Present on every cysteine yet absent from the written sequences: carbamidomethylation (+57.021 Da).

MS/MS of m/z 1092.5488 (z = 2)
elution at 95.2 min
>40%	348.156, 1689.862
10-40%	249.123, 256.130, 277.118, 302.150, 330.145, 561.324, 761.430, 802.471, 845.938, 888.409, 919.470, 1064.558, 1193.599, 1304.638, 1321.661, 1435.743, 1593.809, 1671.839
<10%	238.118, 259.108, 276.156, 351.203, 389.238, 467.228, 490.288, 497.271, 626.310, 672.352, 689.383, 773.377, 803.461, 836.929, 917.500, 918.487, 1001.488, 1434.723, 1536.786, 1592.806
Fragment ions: 276.156 y2 +EK, 389.238 y3 +L, 490.288 y4 +T, 561.324 y5 +A, 689.383 y6 +Q, 802.471 y7 +I, 917.500 y8 +D, 1064.558 y9 +F, 1193.599 y10 +E, 1321.661 y11 +Q, 1434.723 y12 +L, 1592.806 y14 +GT, 1689.862 y15 +P, 277.118 b2 +EF, 348.156 b3 +A, 672.352 y6-NH3, 1304.638 y11-NH3, 1671.839 y15-H2O, 836.929 y15-NH3^2+, 259.108 b2-H2O, 330.145 b3-H2O, 249.123 a2, 238.118 internal PGT-H2O, 256.130 internal PGT, 302.150 internal FPG, 497.271 internal PGTLQ, 626.310 internal PGTLQE, 1593.809 y14 iso1
Putative peptide: EFAFPGTLQEFDIQATLEK (99%)
Calculated monoisotopic mass: 2183.0787 Da
Backbone bonds with an ion: 15 of 18
Measured neutral mass: 2183.083 Da
Order taken from the database: E1-F2, G6-T7, E18-K19

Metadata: The specimen is from Sordaria macrospora. Sample conditions: strain: R19027 (wild type); genotype: wild type; genome: PRJNA391581; material: mycelium; time: 7 days; medium: BMM liquid medium; method: trypsin digestion, pH 8. Cleaved with trypsin.